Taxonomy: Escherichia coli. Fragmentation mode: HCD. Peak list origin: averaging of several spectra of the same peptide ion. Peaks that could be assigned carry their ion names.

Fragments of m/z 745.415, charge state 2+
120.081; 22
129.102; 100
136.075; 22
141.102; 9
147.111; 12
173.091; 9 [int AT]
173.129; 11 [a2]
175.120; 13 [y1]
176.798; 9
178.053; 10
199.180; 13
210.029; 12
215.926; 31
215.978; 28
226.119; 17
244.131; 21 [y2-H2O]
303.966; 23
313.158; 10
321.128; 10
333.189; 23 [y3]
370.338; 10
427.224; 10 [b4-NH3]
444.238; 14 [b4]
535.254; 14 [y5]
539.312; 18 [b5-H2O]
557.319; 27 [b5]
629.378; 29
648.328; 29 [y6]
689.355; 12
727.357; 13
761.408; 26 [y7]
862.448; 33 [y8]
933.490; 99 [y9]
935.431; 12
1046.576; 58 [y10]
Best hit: LSDKLATLLSDASR
Match confidence: 99%
Formula: C63H112N18O23; Calculated monoisotopic mass: 1488.8148 Da; Order not fixed by the main ion series: L1-K4, S10-D11, A12-S13